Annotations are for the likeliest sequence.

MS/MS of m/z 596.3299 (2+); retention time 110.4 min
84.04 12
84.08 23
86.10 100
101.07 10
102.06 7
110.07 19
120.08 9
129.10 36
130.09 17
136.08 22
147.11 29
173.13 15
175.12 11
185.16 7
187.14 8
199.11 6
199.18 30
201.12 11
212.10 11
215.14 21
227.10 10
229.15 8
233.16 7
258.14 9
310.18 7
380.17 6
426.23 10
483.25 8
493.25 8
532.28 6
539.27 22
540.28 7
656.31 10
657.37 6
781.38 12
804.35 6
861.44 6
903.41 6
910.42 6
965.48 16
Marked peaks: 147.11 is y_1; 310.18 is y_2; 965.48 is y_8; 483.25 is y_8 2+; 129.10 is y_1-H2O; 130.09 is y_1-NH3; 199.18 is a_2; 380.17 is internal GNHA; 84.08 is immonium K-NH3; 86.10 is immonium L/I; 110.07 is immonium H; 136.08 is immonium Y
Best hit: IIGNHALYYK (confidence 0.90)
Mods: none; Elemental formula: C57H86N14O14; Theoretical neutral mass: 1190.6448 Da; Precursor error: +0.4 ppm; Matched intensity: 54%; Bond coverage: 3 of 9; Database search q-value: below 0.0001; From protein: 26S proteasome non-ATPase regulatory subunit 13 (psmd13, Q7ZU69); Species: Danio rerio; Order not fixed by the main ion series: G3-Y8

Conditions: Source organism: Danio rerio. Experimental condition: material: whole brain homogenate. Protease: trypsin. The instrument in this experiment was Q Exactive.